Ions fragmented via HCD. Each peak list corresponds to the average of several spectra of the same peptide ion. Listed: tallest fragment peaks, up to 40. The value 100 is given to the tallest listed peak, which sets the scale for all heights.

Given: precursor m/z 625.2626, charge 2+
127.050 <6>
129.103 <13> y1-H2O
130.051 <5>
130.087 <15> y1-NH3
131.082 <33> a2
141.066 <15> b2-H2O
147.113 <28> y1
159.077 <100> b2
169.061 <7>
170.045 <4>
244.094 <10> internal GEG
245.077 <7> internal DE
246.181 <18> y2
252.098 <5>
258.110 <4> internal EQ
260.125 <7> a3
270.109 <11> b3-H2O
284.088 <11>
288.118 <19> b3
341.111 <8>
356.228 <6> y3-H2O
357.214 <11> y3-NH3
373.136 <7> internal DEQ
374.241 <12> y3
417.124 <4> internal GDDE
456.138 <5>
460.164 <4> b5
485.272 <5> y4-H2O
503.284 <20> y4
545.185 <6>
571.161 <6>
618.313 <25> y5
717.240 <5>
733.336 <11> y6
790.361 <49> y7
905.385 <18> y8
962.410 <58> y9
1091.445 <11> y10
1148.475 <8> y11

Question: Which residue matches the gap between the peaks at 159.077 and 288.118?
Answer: The observed gap, 129.041, agrees with the residue mass of glutamate (E), 129.043.

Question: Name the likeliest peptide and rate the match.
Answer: {"TGEGDGDDEQVK": "99%"}

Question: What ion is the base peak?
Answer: m/z 159.077, ion b2, the first 2 residues (TG), charge 1+.